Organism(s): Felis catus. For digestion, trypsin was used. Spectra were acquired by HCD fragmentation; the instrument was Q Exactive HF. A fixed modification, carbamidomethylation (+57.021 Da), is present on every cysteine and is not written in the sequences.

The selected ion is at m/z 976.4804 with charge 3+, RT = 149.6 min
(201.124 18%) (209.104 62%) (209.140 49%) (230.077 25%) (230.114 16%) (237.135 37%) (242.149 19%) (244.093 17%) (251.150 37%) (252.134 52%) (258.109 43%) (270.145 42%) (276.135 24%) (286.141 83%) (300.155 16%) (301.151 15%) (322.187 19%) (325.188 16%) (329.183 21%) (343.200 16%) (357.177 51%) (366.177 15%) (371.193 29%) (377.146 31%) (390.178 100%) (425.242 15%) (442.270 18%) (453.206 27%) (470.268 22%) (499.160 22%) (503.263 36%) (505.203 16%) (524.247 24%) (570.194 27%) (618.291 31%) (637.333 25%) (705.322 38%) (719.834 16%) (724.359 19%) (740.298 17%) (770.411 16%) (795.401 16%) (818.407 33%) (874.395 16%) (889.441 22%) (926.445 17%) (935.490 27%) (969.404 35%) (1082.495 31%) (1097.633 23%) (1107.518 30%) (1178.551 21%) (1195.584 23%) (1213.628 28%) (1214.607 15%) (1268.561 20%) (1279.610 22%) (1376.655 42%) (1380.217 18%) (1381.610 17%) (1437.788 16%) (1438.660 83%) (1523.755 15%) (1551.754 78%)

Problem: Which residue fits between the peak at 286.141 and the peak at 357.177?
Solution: A residue mass of 71.037, that of alanine (A), matches the observed gap of 71.036.

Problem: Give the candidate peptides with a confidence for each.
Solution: VADALTQAVAHMDDLPTAMSALSDLHAY, 99%

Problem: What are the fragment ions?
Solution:
m/z 201.124: int LS
m/z 209.104: int AH
m/z 230.114: int TQ
m/z 242.149: int AVA
m/z 251.150: int LH
m/z 252.134: y4 2+
m/z 258.109: int ADA
m/z 270.145: int PTA
m/z 286.141: b3
m/z 300.155: int DAL
m/z 301.151: int TQA
m/z 322.187: int LHA
m/z 325.188: int LTQ-H2O
m/z 329.183: a4
m/z 343.200: int LTQ
m/z 357.177: b4
m/z 366.177: int DLH
m/z 371.193: int ADAL
m/z 390.178: y3
m/z 442.270: a5
m/z 470.268: b5
m/z 499.160: int HMDD
m/z 503.263: y4
m/z 618.291: y5
m/z 705.322: y6
m/z 719.834: b14 2+
m/z 770.411: b8
m/z 818.407: y7
m/z 889.441: y8
m/z 1107.518: y10
m/z 1178.551: y11
m/z 1279.610: y12
m/z 1376.655: y13
m/z 1438.660: b14
m/z 1523.755: a15
m/z 1551.754: b15